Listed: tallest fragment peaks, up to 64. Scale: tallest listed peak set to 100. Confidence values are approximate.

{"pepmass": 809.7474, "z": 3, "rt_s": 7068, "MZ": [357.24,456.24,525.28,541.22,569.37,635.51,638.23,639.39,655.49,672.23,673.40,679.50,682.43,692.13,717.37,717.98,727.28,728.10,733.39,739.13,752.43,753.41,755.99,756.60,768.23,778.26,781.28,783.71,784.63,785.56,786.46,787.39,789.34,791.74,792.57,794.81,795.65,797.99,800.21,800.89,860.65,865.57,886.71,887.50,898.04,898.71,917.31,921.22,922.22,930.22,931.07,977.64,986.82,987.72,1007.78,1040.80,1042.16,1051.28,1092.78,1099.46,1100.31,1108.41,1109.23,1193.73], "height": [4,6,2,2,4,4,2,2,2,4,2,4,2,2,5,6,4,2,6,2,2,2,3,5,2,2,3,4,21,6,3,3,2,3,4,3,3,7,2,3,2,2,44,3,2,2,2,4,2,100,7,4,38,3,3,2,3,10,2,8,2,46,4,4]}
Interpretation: VINELSFGGGAINDTLM[+15.9949]HLANPK, probability 99%
Share of listed intensity explained: 64% | Backbone bonds with an ion: 11 of 22 | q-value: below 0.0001 | Source protein: Aldehyde dehydrogenase (NWMN_1858, A0A0H3KDU5) | Location: 379-401 | Species: Staphylococcus aureus | Neutral mass: 2426.220 Da
Assigned peaks:
b4	456.24
b5	569.37
y11(2+)	635.51
b6-NH3	639.39
y6	679.50
y12(2+)	692.13
y14(2+)	755.99
y15(2+)	784.63
y17(2+)	886.71
y18(2+)	930.22
y19(2+)	986.82
y20(2+)	1051.28
b21(2+)	1092.78
y21(2+)	1108.41

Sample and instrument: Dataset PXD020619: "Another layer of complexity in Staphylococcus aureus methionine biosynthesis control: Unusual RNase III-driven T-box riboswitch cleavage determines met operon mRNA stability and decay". Taxonomy: Staphylococcus aureus subsp. aureus str. Newman. Conditions of this sample: strain: Newman; material: cells; medium: chemically defined medium without methionine; treatment: methionine addition after methionine deprivation; dose: 10 mM methionine; time: 60 min after methionine addition; method: Orbitrap Elite, label-free. Digestion was done with trypsin. Fragmentation mode: CID. The fragment scans are low resolution (about ±0.5 m/z).